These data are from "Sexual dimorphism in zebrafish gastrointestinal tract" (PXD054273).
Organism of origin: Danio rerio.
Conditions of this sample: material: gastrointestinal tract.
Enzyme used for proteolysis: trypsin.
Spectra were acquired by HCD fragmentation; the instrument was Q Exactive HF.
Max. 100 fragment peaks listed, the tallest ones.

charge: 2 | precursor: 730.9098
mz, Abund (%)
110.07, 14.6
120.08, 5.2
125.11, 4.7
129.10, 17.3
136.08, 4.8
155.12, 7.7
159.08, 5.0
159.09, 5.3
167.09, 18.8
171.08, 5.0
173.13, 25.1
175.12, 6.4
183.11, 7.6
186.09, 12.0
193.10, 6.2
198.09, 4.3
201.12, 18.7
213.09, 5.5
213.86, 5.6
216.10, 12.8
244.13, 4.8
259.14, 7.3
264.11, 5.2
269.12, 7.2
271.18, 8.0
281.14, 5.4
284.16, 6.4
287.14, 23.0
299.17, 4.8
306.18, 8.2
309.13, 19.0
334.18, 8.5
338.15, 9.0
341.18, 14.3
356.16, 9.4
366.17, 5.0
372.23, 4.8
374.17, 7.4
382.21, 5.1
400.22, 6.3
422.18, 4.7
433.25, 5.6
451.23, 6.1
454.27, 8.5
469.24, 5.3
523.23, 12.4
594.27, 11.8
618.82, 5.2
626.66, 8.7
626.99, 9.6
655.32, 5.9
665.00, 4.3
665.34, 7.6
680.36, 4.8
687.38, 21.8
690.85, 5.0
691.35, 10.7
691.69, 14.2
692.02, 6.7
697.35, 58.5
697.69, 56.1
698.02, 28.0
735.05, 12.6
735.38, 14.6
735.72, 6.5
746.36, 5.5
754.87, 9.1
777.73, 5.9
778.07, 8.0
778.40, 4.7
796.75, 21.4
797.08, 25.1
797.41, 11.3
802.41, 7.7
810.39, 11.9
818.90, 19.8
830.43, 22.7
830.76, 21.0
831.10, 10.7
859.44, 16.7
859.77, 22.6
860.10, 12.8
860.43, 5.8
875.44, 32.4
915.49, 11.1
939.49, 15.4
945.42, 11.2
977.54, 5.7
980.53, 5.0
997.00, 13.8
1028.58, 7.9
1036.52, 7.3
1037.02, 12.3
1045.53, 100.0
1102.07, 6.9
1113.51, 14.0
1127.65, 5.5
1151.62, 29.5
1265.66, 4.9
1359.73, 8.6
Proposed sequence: (+57.02)-YIVILDPAVSTGR
Confidence: toss-up
Precursor neutral mass: 1459.805 Da
Peaks accounted for: immonium Y 136.08, y1 175.12, a1 193.10, a2 306.18, b2 334.18, b3 433.25, y7 687.38, y8 802.41, y9 915.49, y10 1028.58, y11 1127.65